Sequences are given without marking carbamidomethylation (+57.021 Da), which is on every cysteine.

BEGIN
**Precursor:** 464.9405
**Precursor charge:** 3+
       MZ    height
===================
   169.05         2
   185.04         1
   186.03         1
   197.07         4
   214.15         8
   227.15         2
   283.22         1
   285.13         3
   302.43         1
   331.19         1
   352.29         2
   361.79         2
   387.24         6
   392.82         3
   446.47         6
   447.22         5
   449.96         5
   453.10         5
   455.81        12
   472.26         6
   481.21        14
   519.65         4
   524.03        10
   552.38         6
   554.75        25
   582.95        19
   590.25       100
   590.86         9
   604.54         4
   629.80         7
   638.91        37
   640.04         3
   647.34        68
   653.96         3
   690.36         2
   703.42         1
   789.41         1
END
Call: VNAFEEVLTVK[Label:13C(6)15N(2)]K[Label:13C(6)15N(2)]
How sure: 0.99
Modifications: a heavy SILAC label on K11 and a heavy SILAC label on K12 | Molecular formula: C51[13C]12H105N11[15N]4O19 | Error: +0.1 ppm | Intensity explained: 59% | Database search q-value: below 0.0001 | Protein: Pyridine nucleotide-disulphide oxidoreductase (NWMN_1388, A0A0H3K8L5) | Taxon: Staphylococcus aureus | Precursor neutral mass: 1391.800 Da
Fragment assignments:
y(5): 604.54
y(8)^2: 481.21
y(9)^2: 554.75
y(10)^2: 590.25
y(11)^2: 647.34
b(2): 214.15
b(3): 285.13
b(6): 690.36
b(7): 789.41
b(2)-NH3: 197.07

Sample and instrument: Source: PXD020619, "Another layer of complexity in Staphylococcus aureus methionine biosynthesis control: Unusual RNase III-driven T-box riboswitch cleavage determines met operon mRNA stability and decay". Sample organism: Staphylococcus aureus subsp. aureus str. Newman. Conditions of this sample: strain: Newman; material: cells; medium: chemically defined medium without methionine; treatment: methionine addition after methionine deprivation; dose: 10 mM methionine. Proteins were digested with trypsin. Fragment tolerance: 0.5 m/z.